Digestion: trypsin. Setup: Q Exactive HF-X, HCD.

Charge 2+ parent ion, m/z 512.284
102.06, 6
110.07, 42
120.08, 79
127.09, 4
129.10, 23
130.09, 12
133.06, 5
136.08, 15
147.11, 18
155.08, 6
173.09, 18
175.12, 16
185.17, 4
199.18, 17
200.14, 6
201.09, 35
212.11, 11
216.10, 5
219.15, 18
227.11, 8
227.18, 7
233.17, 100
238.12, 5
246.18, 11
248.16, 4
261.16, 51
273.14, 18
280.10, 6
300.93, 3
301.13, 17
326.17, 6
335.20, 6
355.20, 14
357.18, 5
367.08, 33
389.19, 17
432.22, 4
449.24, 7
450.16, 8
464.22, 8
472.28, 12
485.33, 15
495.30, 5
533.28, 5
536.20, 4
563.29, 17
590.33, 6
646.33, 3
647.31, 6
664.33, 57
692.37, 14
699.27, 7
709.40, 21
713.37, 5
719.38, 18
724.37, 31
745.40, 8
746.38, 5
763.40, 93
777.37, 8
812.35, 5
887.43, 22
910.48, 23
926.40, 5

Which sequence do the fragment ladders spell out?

The precursor m/z of 512.284 at charge 2+ translates to a neutral mass of 1022.553 Da.

Start at 19.018 (water plus a proton) and follow the y series from the C-terminus:
y1 147.11: +128.09 = K
y2 248.16: +101.05 = T
y3 335.20: +87.04 = S
y4 449.24: +114.04 = N
y5 563.29: +114.05 = N
y6 664.33: +101.04 = T
y7 763.40: +99.07 = V
y8 910.48: +147.08 = F
Last y -> MH+ (whole peptide): 113.08 = L/I

The peptide in the match is LFVTNNSTK, at 1022.540 Da by calculation. The steps do not tell L from I, so the letters chosen there are not shown by the ladders.

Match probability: 99%
What each peak is:
- imm. F, 120.08
- y1-H2O+, 129.10
- y1-NH3+, 130.09
- y1+, 147.11
- int. TN, 216.10
- a2+, 233.17
- y2+, 248.16
- b2+, 261.16
- y5-H2O++, 273.14
- y3+, 335.20
- y4-NH3+, 432.22
- y4+, 449.24
- y5+, 563.29
- y6-H2O+, 646.33
- y6-NH3+, 647.31
- y6+, 664.33
- y7-H2O+, 745.40
- y7-NH3+, 746.38
- y7+, 763.40
- y8+, 910.48